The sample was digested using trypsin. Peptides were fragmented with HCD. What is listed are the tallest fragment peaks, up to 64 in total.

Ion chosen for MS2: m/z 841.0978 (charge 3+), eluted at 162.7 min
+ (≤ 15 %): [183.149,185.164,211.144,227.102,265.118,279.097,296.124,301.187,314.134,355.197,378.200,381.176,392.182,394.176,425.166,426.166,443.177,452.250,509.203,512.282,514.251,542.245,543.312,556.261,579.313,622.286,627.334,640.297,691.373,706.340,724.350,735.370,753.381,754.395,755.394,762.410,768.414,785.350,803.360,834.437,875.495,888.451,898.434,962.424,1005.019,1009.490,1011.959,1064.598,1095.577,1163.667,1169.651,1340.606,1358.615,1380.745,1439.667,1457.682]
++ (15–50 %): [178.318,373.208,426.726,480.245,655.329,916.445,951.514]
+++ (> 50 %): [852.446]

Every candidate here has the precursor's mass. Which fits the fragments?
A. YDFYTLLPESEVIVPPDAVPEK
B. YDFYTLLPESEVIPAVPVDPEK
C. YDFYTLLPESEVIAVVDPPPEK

Selected: A, YDFYTLLPESEVIVPPDAVPEK. Matched fragment ions of the b and y series: 15 for A, 10 for B and 10 for C.

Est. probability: 0.99
Interpreted peaks: [(852.45, "y8"), (480.25, "int(PPDAV)"), (426.73, "y8^2+"), (951.51, "y9"), (373.21, "y3"), (916.45, "b7"), (655.33, "int(PESEVI)"), (1064.60, "y10"), (755.39, "y7"), (542.25, "int(PESEV)"), (443.18, "int(PESE)"), (898.43, "b7-18"), (803.36, "b6"), (426.17, "b3"), (381.18, "int(PPDA)"), (785.35, "b6-18"), (227.10, "int(PE)"), (279.10, "b2"), (1358.62, "b11"), (1457.68, "b12"), (834.44, "y8-18"), (265.12, "int(YT)"), (543.31, "y5"), (314.13, "int(PES)"), (378.20, "y7^2+"), (1163.67, "y11"), (183.15, "int(LP-28)"), (888.45, "a7"), (296.12, "int(PES-18)"), (211.14, "int(LP)"), (1340.61, "b11-18"), (1439.67, "b12-18"), (355.20, "y3-18")]